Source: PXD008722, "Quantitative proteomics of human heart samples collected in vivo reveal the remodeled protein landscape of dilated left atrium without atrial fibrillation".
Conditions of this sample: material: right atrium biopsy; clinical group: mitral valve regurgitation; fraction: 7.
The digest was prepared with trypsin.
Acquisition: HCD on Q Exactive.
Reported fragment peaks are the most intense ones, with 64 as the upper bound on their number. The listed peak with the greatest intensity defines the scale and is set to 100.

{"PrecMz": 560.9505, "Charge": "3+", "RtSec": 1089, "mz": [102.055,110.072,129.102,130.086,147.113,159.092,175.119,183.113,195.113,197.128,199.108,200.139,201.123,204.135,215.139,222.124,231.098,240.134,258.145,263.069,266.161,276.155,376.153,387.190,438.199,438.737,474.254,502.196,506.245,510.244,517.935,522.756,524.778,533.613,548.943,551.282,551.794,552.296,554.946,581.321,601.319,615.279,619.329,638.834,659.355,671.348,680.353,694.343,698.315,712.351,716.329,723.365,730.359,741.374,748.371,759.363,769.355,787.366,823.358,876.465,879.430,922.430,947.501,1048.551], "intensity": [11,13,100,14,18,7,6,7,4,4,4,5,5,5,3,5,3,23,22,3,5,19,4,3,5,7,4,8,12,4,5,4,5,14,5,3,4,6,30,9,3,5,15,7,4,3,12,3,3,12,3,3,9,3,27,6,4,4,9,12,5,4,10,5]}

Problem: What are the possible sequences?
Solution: EKM(+15.99)DLTAKELTEEK, very strong, 99%

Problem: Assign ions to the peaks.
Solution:
147.113: y1
276.155: y2
506.245: y4
619.329: y5
748.371: y6
876.465: y7
438.737: y7 2+
947.501: y8
474.254: y8 2+
1048.551: y9
524.778: y9 2+
581.321: y10 2+
712.351: y12 2+
517.935: y13 3+
258.145: b2
129.102: y1-H2O
130.086: y1-NH3
387.190: y3-H2O
601.319: y5-H2O
730.359: y6-H2O
680.353: y12-CH4SO 2+
240.134: b2-H2O
502.196: b4-H2O
615.279: b5-H2O
716.329: b6-H2O
741.374: b7-CH4SO
787.366: b7-H2O
522.756: b9-H2O 2+
694.343: b12-H2O 2+
102.055: a1
554.946: precursor-H2O 3+
197.128: internal LT-H2O
200.139: internal AK
215.139: internal LT
231.098: internal TE
263.069: internal M(+15.99)D
376.153: internal M(+15.99)DL